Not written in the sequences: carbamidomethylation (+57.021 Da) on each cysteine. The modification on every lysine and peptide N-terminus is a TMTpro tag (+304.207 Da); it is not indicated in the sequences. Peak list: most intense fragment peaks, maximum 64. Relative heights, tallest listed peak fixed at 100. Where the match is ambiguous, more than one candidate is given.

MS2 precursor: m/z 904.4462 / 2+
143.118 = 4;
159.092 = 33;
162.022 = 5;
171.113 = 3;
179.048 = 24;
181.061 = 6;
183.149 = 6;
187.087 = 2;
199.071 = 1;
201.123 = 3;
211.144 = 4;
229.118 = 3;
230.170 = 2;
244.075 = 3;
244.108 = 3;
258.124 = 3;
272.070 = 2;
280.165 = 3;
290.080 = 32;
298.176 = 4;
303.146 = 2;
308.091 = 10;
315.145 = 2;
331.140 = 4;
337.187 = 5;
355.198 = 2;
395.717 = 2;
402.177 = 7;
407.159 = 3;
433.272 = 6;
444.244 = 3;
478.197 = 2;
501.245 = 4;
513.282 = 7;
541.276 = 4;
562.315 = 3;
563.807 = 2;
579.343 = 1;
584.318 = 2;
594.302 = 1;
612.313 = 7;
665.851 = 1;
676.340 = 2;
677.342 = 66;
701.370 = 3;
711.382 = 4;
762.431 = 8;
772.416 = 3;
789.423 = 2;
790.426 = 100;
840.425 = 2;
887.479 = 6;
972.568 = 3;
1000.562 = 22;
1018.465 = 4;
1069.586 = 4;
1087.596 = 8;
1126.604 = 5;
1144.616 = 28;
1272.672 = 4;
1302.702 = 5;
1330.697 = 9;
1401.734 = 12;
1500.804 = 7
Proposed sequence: QEDIPISGWAVEC
Match probability: 99%
Mods: only the fixed ones
Chemical formula: C73[13C]7H123N17[15N]2O26S
Calculated monoisotopic mass: 1806.8783 Da
Precursor mass error: -0.2 ppm
Matched intensity: 87%
Cleavages seen: 12 of 12
From protein: Propionyl-CoA carboxylase alpha chain, mitochondrial (Pcca, Q91ZA3)
Position in protein: 382-394
Neutral mass: 1806.878 Da
Stretches of unproven order: none
Explained peaks:
143.118 = 4 = int AV-CO;
159.092 = 33 = imm(W);
162.022 = 5 = ?;
171.113 = 3 = int AV;
179.048 = 24 = y1;
181.061 = 6 = ?;
183.149 = 6 = int IP-CO;
187.087 = 2 = ?;
199.071 = 1 = ?;
201.123 = 3 = int IS;
211.144 = 4 = int IP;
229.118 = 3 = int DI;
230.170 = 2 = ?;
244.075 = 3 = ?;
244.108 = 3 = int GW;
258.124 = 3 = int WA;
272.070 = 2 = ?;
280.165 = 3 = int PIS-H2O;
290.080 = 32 = y2-H2O;
298.176 = 4 = int PIS;
303.146 = 2 = ?;
308.091 = 10 = y2;
315.145 = 2 = int GWA;
331.140 = 4 = int SGW;
337.187 = 5 = ?;
355.198 = 2 = int PISG;
395.717 = 2 = ?;
402.177 = 7 = int SGWA;
407.159 = 3 = y3;
433.272 = 6 = b1;
444.244 = 3 = ?;
478.197 = 2 = y4;
501.245 = 4 = ?;
513.282 = 7 = ?;
541.276 = 4 = int PISGW;
562.315 = 3 = b2;
563.807 = 2 = ?;
579.343 = 1 = ?;
584.318 = 2 = ?;
594.302 = 1 = ?;
612.313 = 7 = int PISGWA;
665.851 = 1 = ?;
676.340 = 2 = ?;
677.342 = 66 = b3;
701.370 = 3 = ?;
711.382 = 4 = ?;
762.431 = 8 = a4;
772.416 = 3 = b4-H2O;
789.423 = 2 = ?;
790.426 = 100 = b4;
840.425 = 2 = ?;
887.479 = 6 = b5;
972.568 = 3 = a6;
1000.562 = 22 = b6;
1018.465 = 4 = y9;
1069.586 = 4 = b7-H2O;
1087.596 = 8 = b7;
1126.604 = 5 = b8-H2O;
1144.616 = 28 = b8;
1272.672 = 4 = ?;
1302.702 = 5 = a9;
1330.697 = 9 = b9;
1401.734 = 12 = b10;
1500.804 = 7 = b11

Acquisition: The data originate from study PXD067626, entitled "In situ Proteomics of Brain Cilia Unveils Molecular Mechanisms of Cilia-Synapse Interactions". Sample source (organism): Mus musculus. Sample conditions: extract: streptavidin-enriched biotinylated proteins; fraction: fraction 4. The protease here was trypsin. For these spectra the fragmentation method was HCD.